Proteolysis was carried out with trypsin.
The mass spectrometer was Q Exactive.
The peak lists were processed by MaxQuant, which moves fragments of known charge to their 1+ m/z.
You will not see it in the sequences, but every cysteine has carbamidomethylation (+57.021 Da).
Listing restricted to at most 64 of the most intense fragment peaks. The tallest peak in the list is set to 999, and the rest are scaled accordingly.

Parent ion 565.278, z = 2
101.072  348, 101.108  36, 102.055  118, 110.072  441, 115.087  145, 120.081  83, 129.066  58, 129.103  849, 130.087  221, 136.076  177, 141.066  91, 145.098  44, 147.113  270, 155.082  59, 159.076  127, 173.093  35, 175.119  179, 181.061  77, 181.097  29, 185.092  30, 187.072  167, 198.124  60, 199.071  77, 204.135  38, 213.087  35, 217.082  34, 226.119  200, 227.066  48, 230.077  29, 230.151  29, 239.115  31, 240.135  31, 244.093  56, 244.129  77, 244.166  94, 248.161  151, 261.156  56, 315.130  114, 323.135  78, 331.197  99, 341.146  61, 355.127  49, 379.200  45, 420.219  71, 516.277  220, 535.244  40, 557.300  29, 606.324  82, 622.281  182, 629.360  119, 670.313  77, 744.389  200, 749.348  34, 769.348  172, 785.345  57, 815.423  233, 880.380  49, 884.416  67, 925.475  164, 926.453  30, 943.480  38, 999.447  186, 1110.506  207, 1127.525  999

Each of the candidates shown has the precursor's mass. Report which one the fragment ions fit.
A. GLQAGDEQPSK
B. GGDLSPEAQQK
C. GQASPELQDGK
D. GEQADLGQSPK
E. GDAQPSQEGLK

D, GEQADLGQSPK.

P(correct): 0.99
Interpreted peaks: 129.10: y(1)-H2O | 101.07: Imm-Q | 147.11: y(1) | 815.42: y(8) | 130.09: y(1)-NH3 | 516.28: y(5) | 744.39: y(7) | 187.07: b(2) | 925.48: y(9)-H2O | 159.08: a(2) | 629.36: y(6) | 102.06: Imm-E | 315.13: b(3) | 331.20: y(3) | 244.17: y(2) | 943.48: y(9) | 101.11: Imm-K | 926.45: y(9)-NH3